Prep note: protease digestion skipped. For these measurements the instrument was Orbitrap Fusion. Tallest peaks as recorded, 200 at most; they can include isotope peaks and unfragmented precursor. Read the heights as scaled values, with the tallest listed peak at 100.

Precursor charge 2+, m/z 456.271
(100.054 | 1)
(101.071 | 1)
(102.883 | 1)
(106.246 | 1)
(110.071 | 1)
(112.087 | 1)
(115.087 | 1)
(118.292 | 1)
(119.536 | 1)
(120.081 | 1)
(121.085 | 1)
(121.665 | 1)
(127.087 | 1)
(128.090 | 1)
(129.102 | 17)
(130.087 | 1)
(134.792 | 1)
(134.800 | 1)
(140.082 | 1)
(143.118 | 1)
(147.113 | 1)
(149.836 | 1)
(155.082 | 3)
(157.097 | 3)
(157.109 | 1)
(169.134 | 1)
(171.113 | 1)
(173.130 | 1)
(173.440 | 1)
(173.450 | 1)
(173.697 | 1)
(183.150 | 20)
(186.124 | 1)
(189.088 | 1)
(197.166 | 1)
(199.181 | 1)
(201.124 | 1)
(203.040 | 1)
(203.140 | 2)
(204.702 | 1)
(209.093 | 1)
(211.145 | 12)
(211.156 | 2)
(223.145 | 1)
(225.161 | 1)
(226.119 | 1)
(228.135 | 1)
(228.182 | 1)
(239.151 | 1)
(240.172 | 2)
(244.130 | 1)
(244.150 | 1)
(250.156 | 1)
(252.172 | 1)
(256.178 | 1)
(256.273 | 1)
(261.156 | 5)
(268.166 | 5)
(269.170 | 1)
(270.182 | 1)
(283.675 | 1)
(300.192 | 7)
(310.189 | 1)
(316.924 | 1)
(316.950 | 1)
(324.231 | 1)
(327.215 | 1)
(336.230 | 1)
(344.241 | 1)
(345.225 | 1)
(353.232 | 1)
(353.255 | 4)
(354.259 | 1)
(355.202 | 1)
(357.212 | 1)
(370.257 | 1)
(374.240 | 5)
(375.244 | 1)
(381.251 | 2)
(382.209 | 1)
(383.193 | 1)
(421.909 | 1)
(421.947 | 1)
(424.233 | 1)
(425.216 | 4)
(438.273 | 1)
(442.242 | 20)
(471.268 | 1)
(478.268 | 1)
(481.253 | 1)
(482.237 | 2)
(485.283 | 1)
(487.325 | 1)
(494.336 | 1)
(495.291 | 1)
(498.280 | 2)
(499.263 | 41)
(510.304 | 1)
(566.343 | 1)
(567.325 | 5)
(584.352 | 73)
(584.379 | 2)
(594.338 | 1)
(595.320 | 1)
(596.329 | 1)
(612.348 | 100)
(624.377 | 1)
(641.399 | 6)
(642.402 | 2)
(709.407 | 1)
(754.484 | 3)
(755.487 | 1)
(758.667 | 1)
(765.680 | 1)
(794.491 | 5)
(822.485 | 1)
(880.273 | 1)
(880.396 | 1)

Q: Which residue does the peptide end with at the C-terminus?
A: A (alanine).

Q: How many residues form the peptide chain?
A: Its length is 9 residues.

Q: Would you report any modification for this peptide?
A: No reportable modification.

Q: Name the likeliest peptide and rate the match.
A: RVADGLPLA, probability 99%

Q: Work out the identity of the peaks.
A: 203.140: y2, 300.192: y3, 256.178: b2, 327.215: b3, 442.242: b4, 499.263: b5, 612.348: b6, 709.407: b7, 355.202: b7^2, 822.485: b8, 239.151: b2-NH3, 310.189: b3-NH3, 424.233: b4-H2O, 425.216: b4-NH3, 481.253: b5-H2O, 482.237: b5-NH3, 594.338: b6-H2O, 595.320: b6-NH3, 228.182: a2, 471.268: a5, 584.352: a6, 794.491: a8, 143.118: internal VA-CO, 171.113: internal VA, 183.150: internal LP-CO, 211.145: internal LP, 268.166: internal GLP, 324.231: internal LPL, 381.251: internal GLPL, 383.193: internal DGLP, 112.087: R-NH3 immonium, 269.170: internal GLP M+1
Likely also present: GVLGPIINK/2 at m/z 455.79, with 147.113: y1, 157.097: b2, 261.156: y2, 270.182: b3, 374.240: y3, 487.325: y4, 584.379: y5, 641.399: y6, 754.484: y7